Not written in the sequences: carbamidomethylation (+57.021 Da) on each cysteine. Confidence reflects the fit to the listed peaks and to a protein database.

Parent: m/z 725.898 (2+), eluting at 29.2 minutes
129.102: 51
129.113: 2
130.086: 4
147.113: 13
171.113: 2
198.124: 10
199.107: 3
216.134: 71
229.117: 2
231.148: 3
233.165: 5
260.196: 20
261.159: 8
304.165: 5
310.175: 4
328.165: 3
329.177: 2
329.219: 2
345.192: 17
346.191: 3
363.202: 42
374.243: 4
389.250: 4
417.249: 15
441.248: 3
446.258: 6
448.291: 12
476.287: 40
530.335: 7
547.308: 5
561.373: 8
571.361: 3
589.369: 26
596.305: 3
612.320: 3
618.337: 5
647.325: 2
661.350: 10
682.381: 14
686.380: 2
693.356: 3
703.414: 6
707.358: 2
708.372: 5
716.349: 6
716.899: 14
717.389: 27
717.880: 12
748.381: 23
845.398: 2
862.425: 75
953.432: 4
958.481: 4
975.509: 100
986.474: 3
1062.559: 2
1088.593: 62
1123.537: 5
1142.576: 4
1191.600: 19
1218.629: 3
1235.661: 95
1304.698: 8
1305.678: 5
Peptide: SKFIINSNTGEIK
Posterior probability: 0.99
Elemental formula: C64H107N17O21; Calculated monoisotopic mass: 1449.7827 Da; Share of listed intensity explained: 87%; Stretches of unproven order: none
Identified fragments: y9 (975.509), y11 (1235.661), y8 (862.425), b2 (216.134), y10 (1088.593), y1-H2O (129.102), b3 (363.202), b4 (476.287), prec-NH3++ (717.389), b5 (589.369), y7 (748.381), y2 (260.196), b11 (1191.600), b3-H2O (345.192), y12++ (682.381), prec-H2O++ (716.899), y1 (147.113), a4 (448.291), y6 (661.350), b2-H2O (198.124), internal FI (261.159), a5 (561.373), b6 (703.414), y4 (446.258), y11++ (618.337), y5 (547.308), internal FI-CO (233.165), internal FII (374.243), y1-NH3 (130.086), y9-NH3 (958.481), b11++ (596.305), y11-NH3 (1218.629), b5-H2O (571.361), b2-NH3 (199.107), b6-NH3 (686.380), y8-NH3 (845.398), b10 (1062.559)

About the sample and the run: Sample details: run type: standard. The fragmentation method was HCD. No biological sample was used; the peptides were synthesised.